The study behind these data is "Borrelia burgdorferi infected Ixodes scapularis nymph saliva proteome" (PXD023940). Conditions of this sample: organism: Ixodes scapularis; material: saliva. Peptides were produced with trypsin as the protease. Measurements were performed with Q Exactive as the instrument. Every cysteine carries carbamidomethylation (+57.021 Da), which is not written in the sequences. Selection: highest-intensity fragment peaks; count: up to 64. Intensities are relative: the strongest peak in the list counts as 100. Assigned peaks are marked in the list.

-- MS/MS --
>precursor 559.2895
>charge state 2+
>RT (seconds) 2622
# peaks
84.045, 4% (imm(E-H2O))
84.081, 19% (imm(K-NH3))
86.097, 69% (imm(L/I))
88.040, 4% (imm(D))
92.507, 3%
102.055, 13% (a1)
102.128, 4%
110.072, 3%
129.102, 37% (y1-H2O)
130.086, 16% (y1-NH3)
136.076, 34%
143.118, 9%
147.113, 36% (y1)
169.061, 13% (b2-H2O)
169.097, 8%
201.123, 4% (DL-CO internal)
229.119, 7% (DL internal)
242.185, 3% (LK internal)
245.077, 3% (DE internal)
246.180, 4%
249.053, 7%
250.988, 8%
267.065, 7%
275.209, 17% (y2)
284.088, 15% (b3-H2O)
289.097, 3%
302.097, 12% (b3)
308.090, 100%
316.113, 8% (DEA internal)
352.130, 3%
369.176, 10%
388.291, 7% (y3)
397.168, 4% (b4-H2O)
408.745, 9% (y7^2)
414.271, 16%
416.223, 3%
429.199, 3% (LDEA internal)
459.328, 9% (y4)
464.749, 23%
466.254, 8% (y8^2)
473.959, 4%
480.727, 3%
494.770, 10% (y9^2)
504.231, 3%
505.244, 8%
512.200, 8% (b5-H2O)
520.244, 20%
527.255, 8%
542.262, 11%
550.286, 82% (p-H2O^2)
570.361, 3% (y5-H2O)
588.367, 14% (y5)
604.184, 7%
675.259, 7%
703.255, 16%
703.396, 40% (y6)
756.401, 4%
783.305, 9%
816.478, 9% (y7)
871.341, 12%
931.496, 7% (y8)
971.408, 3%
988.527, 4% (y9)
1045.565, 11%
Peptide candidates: {"EGDLDEALKK": "99%"}
Theoretical neutral mass: 1116.5663 Da
Bonds covered: 9 of 9
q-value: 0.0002
Source protein: Antimicrobial peptide microplusin (ISCW002113, B7PCF6)
Stretches of unproven order: none